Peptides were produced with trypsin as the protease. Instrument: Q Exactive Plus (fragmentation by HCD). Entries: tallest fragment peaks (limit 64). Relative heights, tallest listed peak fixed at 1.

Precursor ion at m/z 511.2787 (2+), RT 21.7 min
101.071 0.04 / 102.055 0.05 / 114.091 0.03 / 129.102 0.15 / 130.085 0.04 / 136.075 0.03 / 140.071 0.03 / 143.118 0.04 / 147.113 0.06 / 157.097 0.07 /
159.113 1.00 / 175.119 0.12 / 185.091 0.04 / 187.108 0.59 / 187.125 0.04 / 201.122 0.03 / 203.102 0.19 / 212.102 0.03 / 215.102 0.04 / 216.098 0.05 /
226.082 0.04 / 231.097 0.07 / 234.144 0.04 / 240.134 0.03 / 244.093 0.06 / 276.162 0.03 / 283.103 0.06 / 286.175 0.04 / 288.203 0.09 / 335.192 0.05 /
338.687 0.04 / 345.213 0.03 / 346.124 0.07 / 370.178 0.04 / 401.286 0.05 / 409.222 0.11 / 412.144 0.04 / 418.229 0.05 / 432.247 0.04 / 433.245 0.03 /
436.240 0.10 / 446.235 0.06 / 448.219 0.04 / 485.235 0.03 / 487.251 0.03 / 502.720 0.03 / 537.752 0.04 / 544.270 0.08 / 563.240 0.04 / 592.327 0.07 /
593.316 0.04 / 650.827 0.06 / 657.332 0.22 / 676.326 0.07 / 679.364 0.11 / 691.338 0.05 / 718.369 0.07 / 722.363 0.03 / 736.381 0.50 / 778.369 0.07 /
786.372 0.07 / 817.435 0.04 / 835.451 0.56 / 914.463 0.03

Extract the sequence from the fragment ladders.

Charge 2+ and m/z 511.2787 put the neutral mass of the precursor at 1020.543 Da.

y ions in order from the C-terminus, measured from water plus a proton (19.018):
y1 147.113: +128.095 = K
y2 234.144: +87.031 = S
y3 335.192: +101.048 = T
y4 436.240: +101.048 = T
y? 592.327: +156.087 = a mass that would fit R, or G + V
y? 679.364: +87.037 = S
y? 736.381: +57.017 = G
y? 835.451: +99.070 = V
From the end of the y ladder to the whole peptide (MH+): 186.10 = a mass that would fit W, or S + V

b ladder from the N-terminus, baseline proton = 1.007:
b2 187.108: +186.101 = a mass that would fit S + V
b3 286.175: +99.067 = V
b? 487.251: +201.076 = a mass that would fit N + S

From b 487.251, y 592.327 and the neutral mass: 57.02 = G
From b 487.251, y 436.240 and the neutral mass: 99.07 = V

Putting the steps together: <186.101>VGSGVTTSK. This is not a full sequence.

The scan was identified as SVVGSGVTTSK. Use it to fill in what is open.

- SV: calculated 186.100, observed 186.101
Calculated mass 1020.545 Da; observed 1020.543 Da.

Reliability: confident, 99%
Marked peaks:
ion	m/z
y1 +K	147.11
y2 +S	234.14
y3 +T	335.19
y4 +T	436.24
y6 +GV	592.33
y7 +S	679.36
y8 +G	736.38
y9 +V	835.45
y9(2+)	418.23
b2 +SV	187.11
b3 +V	286.18
b6 +GSG	487.25
y1-H2O	129.10
y1-NH3	130.09
y8-H2O	718.37
y9-H2O	817.44
y9-H2O(2+)	409.22
a2	159.11
internal VG	157.10
internal TT-H2O	185.09
internal VT	201.12
internal TT	203.10